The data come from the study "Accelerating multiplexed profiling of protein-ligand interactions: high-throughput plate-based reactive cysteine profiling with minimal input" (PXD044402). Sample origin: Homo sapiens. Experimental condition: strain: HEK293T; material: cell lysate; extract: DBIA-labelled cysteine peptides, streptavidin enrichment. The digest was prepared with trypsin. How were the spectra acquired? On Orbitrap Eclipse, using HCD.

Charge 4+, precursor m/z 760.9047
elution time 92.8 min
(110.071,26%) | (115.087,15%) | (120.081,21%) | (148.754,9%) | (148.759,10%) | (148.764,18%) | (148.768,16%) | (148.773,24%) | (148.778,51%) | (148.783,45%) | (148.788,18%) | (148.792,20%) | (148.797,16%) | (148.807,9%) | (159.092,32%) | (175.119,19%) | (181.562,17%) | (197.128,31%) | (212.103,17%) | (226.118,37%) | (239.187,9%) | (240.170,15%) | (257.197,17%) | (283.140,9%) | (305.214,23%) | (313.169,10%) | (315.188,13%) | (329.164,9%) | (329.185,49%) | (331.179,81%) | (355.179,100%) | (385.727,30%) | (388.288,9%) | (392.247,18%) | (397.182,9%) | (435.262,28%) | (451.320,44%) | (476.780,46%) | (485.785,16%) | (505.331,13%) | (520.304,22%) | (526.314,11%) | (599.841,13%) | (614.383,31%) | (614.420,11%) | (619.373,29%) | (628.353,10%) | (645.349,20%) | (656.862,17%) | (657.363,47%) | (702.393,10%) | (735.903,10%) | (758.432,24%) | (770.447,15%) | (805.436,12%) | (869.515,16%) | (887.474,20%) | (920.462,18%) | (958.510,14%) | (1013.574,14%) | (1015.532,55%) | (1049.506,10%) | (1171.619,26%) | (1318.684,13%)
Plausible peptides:
1. [TMTpro]-NTHIVISWM[Oxidation]IAQTVTAVAGLTSYPF, 40%
2. something else, 60%
Fragment annotation:
110.071  Imm-H
120.081  Imm-F
159.092  Imm-W
305.214  tag ion
329.185  b3(2+)
385.727  b4(2+)
435.262  b5(2+)
520.304  b2
526.314  b7-18(2+)
628.353  b8(2+)
657.363  b3
770.447  b4
869.515  b5